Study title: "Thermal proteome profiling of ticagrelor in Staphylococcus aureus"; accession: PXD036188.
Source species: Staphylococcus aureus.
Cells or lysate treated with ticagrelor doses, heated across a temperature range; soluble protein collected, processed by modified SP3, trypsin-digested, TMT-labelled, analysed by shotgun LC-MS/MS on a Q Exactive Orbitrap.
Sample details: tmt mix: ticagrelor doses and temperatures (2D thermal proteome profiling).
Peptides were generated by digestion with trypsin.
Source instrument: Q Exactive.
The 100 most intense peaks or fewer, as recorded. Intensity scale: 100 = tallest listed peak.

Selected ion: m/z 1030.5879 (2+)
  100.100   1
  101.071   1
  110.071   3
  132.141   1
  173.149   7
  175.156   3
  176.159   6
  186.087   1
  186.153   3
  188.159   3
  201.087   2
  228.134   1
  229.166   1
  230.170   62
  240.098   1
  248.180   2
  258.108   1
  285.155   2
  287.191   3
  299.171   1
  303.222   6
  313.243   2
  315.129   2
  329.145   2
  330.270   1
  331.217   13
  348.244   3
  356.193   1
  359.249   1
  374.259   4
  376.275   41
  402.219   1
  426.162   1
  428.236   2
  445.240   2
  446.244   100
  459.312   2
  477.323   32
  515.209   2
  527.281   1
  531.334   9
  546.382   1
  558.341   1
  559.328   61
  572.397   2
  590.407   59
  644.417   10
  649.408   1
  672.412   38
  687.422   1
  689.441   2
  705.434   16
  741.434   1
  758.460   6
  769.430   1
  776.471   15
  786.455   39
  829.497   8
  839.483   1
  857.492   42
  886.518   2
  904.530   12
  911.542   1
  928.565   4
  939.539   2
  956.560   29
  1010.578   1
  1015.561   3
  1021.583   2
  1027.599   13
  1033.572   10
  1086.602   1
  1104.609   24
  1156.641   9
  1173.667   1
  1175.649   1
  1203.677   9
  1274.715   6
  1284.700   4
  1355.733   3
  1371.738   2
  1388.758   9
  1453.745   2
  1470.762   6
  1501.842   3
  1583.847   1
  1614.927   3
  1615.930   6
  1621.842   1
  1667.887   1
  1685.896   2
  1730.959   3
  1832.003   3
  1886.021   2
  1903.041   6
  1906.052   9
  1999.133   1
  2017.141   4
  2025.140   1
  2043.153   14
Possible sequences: {"[TMT6plex]-TDLINAVAEQADLTK[TMT6plex]": "very high"}
Modifications: a TMT 6/10/11-plex tag on the N-terminus and a TMT 6/10/11-plex tag on K15; Share of listed intensity explained: 87%; Bonds covered: 14 of 14; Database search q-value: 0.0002; Protein's organism: Staphylococcus aureus; Residues whose order the peaks leave open: none
Peak annotations:
  446.244 b2
  230.170 whole tag
  559.328 b3
  590.407 y3
  857.492 b6
  376.275 y1
  786.455 b5
  672.412 b4
  477.323 y2
  956.560 b7
  1104.609 y8
  705.434 y4
  776.471 y5
  331.217 b1
  1027.599 b8
  904.530 y6
  1033.572 y7
  644.417 a4
  1388.758 y11
  1156.641 b9
  531.334 a3
  1203.677 y9
  829.497 a6
  1274.715 y10
  758.460 y5-H2O
  1470.762 b12
  303.222 a1
  928.565 a7
  1284.700 b10
  1501.842 y12
  1614.927 y13
  1355.733 b11
  1015.561 y7-H2O
  285.155 NAV internal
  886.518 y6-H2O
  1371.738 y11-NH3
  315.129 QAD internal
  428.236 b2-H2O
  329.145 AEQ internal
  939.539 b7-NH3
  572.397 y3-H2O
  201.087 AE internal
  1021.583 p-H2O^2+
  1453.745 b12-NH3
  459.312 y2-H2O
  1583.847 b13
  839.483 b6-H2O
  299.171 INA internal
  186.087 NA internal
  240.098 EQ-H2O internal
  1086.602 y8-H2O
  356.193 NAVA internal
  687.422 y4-H2O
  359.249 y1-NH3
  769.430 b5-NH3
  1010.578 b8-NH3
  101.071 Imm-Q
  228.134 IN internal
  258.108 EQ internal